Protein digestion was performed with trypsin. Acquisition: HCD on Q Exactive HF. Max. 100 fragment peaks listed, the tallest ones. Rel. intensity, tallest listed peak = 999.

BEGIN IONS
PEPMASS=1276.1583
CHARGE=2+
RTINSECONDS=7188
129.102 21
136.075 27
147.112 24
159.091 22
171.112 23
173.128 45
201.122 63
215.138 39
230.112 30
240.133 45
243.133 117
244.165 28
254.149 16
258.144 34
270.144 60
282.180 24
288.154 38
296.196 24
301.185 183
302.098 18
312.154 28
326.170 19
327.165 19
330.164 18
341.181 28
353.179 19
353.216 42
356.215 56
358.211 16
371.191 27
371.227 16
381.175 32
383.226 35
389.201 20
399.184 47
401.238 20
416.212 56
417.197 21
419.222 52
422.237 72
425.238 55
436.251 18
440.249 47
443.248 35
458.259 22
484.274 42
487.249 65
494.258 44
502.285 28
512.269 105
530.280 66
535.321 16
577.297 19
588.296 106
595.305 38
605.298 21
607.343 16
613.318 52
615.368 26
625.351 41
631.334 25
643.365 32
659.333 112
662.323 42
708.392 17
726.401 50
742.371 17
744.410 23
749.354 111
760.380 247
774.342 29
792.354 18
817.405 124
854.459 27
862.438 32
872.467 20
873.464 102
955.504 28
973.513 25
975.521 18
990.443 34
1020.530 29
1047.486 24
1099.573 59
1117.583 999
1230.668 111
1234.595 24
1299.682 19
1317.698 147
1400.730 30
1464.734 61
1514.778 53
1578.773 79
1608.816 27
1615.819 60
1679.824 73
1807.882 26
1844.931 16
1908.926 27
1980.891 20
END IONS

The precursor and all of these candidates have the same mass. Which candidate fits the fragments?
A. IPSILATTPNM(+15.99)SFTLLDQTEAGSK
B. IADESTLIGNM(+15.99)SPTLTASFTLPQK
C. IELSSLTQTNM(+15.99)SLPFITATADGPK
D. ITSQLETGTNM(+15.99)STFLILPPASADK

Answer C: IELSSLTQTNM(+15.99)SLPFITATADGPK.

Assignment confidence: probable
Annotated peaks: {"y1": 147.112, "y2": 244.165, "y3": 301.185, "y4": 416.212, "y5": 487.249, "y6": 588.296, "y7": 659.333, "y8": 760.380, "y9": 873.464, "y10": 1020.530, "y11": 1117.583, "y12": 1230.668, "y13": 1317.698, "y14": 1464.734, "y15": 1578.773, "y16": 1679.824, "y17": 1807.882, "y18": 1908.926, "b2": 243.133, "b3": 356.215, "b4": 443.248, "b5": 530.280, "b6": 643.365, "b7": 744.410, "b8": 872.467, "b9": 973.513, "b11": 1234.595, "y1-18": 129.102, "y4-17": 399.184, "y8-18": 742.371, "y11-18": 1099.573, "y13-18": 1299.682, "y14-64": 1400.730, "y15-64": 1514.778, "y16-64": 1615.819, "y18-64": 1844.931, "b4-18": 425.238, "b5-18": 512.269, "b6-18": 625.351, "b7-18": 726.401, "b8-18": 854.459, "b9-18": 955.504, "a2": 215.138, "a5": 502.285, "a6": 615.368, "internal LS-28": 173.128, "internal LS": 201.122, "internal TQ": 230.112, "internal LSS-18": 270.144, "internal LSS": 288.154, "internal ELS-18": 312.154, "internal ELS": 330.164, "internal LPF": 358.211, "internal SSLT": 389.201, "internal LSSL": 401.238, "internal ELSS": 417.197}